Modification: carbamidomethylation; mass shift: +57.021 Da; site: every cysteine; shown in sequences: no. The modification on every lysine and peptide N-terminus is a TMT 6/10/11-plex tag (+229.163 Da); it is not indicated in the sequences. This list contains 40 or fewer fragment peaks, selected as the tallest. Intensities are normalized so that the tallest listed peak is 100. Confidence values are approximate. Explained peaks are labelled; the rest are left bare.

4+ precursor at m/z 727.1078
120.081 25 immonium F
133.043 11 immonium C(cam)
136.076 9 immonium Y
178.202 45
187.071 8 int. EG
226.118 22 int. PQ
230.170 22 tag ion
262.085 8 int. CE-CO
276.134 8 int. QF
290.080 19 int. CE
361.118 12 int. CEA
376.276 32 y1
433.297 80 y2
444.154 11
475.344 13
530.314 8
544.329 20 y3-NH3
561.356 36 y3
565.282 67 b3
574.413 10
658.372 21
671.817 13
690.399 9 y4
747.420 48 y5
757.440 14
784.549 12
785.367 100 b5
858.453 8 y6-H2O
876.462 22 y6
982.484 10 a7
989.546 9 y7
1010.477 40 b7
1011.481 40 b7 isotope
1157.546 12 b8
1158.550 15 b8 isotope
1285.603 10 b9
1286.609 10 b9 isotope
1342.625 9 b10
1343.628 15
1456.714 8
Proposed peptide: GYDYGPQFQGICEATLEGEQGK
Reliability: 0.99
Modified residues: only the fixed ones
Chemical formula: C122[13C]8H195N29[15N]2O42S
Calculated mass: 2904.4006 Da
Mass error: +0.5 ppm
Explained intensity: 81%
Source protein: Fatty acid synthase (Fasn, P19096)
Protein positions: 999-1020

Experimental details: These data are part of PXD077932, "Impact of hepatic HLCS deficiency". Organism(s): Mus musculus. Experimental condition: run type: fraction series; material: liver; genotype: Hlcs floxed; time: 24 h fasted; tmt mix: eGFP-injected control and iCre-injected Hlcs liver knockout; fraction: 15. The protein sample was treated with trypsin for digestion. The measurements used Orbitrap Fusion Lumos as the mass spectrometer and HCD for fragmentation.